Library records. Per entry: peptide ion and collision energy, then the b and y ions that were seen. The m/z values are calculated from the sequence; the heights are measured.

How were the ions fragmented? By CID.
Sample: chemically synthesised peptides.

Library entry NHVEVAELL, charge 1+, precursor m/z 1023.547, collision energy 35
351.178 ... 49 "b3"; 374.229 ... 1 "y3";
445.266 ... 4 "y4"; 480.220 ... 84 "b4";
544.334 ... 4 "y5"; 579.289 ... 157 "b5";
650.326 ... 169 "b6"; 673.377 ... 10 "y6";
772.445 ... 7 "y7"; 779.368 ... 486 "b7";
892.452 ... 999 "b8"; 909.504 ... 15 "y8"

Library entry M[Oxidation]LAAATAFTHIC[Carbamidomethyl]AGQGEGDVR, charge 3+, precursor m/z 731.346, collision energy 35
261.127 ... 873 "b2"; 274.187 ... 520 "y2";
288.143 ... 5 "y5^2+"; 332.164 ... 999 "b3";
380.683 ... 22 "y7^2+"; 389.214 ... 24 "y3";
403.201 ... 449 "b4"; 409.194 ... 18 "y8^2+";
444.712 ... 21 "y9^2+"; 446.236 ... 262 "y4";
474.238 ... 337 "b5"; 516.253 ... 127 "b10^2+";
524.727 ... 86 "y10^2+"; 572.795 ... 128 "b11^2+";
575.278 ... 233 "y5"; 575.286 ... 233 "b6";
581.269 ... 124 "y11^2+"; 632.300 ... 405 "y6";
646.323 ... 171 "b7"; 649.799 ... 321 "y12^2+";
652.810 ... 227 "b12^2+"; 700.323 ... 399 "y13^2+";
716.839 ... 125 "b14^2+"; 760.358 ... 88 "y7";
793.391 ... 55 "b8"; 817.380 ... 364 "y8";
873.901 ... 208 "b17^2+"; 888.417 ... 332 "y9";
894.439 ... 73 "b9"; 902.411 ... 53 "b18^2+";
1031.498 ... 67 "b10"; 1048.448 ... 464 "y10";
1144.582 ... 83 "b11"; 1161.532 ... 124 "y11";
1298.591 ... 50 "y12"; 1304.613 ... 40 "b12";
1375.650 ... 62 "b13"; 1399.638 ... 21 "y13";
1432.671 ... 22 "b14"; 1546.707 ... 3 "y14";
1560.730 ... 7 "b15"; 1617.744 ... 4 "y15";
1617.751 ... 4 "b16"; 1718.792 ... 1 "y16"

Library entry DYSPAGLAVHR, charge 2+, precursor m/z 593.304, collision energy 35
175.119 ... 20 "y1"; 279.098 ... 97 "b2";
298.187 ... 2 "y5^2+"; 312.178 ... 86 "y2";
326.698 ... 11 "y6^2+"; 362.217 ... 24 "y7^2+";
366.130 ... 105 "b3"; 410.743 ... 999 "y8^2+";
411.246 ... 999 "y3"; 454.259 ... 621 "y9^2+";
463.182 ... 11 "b4"; 482.283 ... 209 "y4";
506.248 ... 7 "b10^2+"; 534.219 ... 25 "b5";
535.791 ... 529 "y10^2+"; 652.389 ... 216 "y6";
704.325 ... 34 "b7"; 723.426 ... 80 "y7";
775.362 ... 27 "b8"; 820.479 ... 485 "y8";
874.430 ... 30 "b9"; 907.511 ... 109 "y9";
1011.489 ... 39 "b10"; 1070.574 ... 1 "y10"